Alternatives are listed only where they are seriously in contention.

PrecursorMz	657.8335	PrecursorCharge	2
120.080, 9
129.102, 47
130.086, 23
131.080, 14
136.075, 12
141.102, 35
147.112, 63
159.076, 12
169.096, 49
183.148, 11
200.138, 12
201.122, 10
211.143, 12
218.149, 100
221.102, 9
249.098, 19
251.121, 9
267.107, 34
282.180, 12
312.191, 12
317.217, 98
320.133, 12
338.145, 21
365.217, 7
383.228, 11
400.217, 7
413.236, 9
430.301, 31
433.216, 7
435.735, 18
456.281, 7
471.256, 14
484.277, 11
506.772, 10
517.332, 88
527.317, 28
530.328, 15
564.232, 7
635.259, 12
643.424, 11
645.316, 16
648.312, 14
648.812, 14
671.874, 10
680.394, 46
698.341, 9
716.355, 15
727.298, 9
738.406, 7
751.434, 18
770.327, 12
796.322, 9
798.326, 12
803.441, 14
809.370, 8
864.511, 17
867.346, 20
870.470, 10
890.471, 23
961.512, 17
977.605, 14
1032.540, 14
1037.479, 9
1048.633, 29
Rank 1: APLTTC[+47.9847]YSLVAK
Match probability: 0.90
Modified residues: trioxidation on C6; Mass error: -1.0 ppm; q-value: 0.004; Precursor neutral mass: 1313.652 Da; Residues whose order the peaks leave open: A1-P2
Ions assigned: 129.102 is y1-H2O, 130.086 is y1-NH3, 136.075 is immonium Y, 141.102 is a2, 147.112 is y1, 169.096 is b2, 183.148 is PL-CO internal, 200.138 is y2-H2O, 201.122 is y2-NH3, 211.143 is PL internal, 218.149 is y2, 282.180 is b3, 312.191 is PLT internal, 317.217 is y3, 365.217 is b4-H2O, 383.228 is b4, 413.236 is PLTT internal, 430.301 is y4, 456.281 is a5, 484.277 is b5, 517.332 is y5, 564.232 is PLTTC[+47.9847] internal, 680.394 is y6, 727.298 is PLTTC[+47.9847]Y internal, 798.326 is b7, 867.346 is b8-H2O

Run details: Sample source (organism): Caenorhabditis elegans. Recorded for this sample: material: embryos; treatment: heat stress (26 °C); extract: GFP-Trap immunoprecipitation. Proteins were cut into peptides with trypsin. MS/MS on Orbitrap Exploris 480, fragmentation by HCD.